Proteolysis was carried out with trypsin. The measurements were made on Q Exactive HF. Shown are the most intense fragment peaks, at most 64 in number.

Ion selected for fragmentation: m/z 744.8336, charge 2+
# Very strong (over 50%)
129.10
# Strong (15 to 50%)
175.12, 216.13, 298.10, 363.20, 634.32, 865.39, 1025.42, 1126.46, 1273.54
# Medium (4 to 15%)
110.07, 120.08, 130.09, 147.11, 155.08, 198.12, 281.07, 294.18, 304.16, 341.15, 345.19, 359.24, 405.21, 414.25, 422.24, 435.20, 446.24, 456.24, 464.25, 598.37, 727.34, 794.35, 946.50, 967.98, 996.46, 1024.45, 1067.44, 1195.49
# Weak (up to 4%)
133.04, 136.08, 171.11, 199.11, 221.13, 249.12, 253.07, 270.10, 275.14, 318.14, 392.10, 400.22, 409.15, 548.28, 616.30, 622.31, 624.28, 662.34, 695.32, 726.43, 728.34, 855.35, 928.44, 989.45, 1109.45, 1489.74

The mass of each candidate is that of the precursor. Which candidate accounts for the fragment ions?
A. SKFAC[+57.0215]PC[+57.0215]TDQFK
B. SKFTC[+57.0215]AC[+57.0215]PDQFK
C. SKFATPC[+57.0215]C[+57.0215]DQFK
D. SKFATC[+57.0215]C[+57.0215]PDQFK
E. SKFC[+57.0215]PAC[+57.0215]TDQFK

Option B: SKFTC[+57.0215]AC[+57.0215]PDQFK.

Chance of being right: 99%
Assigned peaks:
120.08 F immonium
129.10 y1-H2O
130.09 y1-NH3
133.04 C(cam) immonium
147.11 y1
198.12 b2-H2O
199.11 b2-NH3
216.13 b2
221.13 internal FT-CO
249.12 internal FT
294.18 y2
341.15 internal PDQ
345.19 b3-H2O
363.20 b3
405.21 y3-NH3
409.15 internal FTC[+57.0215]
422.24 y3
446.24 b4-H2O
464.25 b4
616.30 y5-H2O
624.28 b5
634.32 y5
695.32 b6
794.35 y6
855.35 b7
865.39 y7
1025.42 y8
1067.44 b9
1109.45 y9-NH3
1126.46 y9
1195.49 b10
1273.54 y10